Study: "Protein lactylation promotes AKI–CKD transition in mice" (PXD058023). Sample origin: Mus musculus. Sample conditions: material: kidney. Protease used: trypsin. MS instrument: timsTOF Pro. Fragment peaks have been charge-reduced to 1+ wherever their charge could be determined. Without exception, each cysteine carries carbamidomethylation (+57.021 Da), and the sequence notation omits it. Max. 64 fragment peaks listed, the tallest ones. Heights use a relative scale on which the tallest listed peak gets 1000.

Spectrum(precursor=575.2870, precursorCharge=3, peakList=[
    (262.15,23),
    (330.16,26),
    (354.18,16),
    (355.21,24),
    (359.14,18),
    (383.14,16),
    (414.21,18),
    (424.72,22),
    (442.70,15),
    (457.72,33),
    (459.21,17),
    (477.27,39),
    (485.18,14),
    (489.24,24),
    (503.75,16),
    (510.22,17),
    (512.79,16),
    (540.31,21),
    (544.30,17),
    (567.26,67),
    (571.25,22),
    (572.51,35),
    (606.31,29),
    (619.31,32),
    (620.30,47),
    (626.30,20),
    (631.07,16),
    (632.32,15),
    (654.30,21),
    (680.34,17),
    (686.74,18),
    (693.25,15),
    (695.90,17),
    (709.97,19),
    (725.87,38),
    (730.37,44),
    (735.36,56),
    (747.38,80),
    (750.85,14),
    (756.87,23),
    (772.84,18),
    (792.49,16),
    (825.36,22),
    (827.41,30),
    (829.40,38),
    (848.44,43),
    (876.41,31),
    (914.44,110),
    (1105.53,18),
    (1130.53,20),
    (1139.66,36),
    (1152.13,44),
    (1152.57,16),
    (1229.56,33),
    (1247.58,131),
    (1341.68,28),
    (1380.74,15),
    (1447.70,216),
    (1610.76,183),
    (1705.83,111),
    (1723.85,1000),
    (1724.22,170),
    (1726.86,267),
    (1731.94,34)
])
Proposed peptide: LYK[+72.0211]EELEQTYHAK - 55%
Annotation: 355.21 is y3, 424.72 is b6++, 459.21 is K[+72.0211]EE internal, 477.27 is b3, 489.24 is b7++, 606.31 is b4, 619.31 is y5, 735.36 is b5, 747.38 is y6, 848.44 is b6, 876.41 is y7, 1105.53 is b8, 1229.56 is y10-H2O, 1247.58 is y10, 1447.70 is y11, 1610.76 is y12, 1723.85 is prec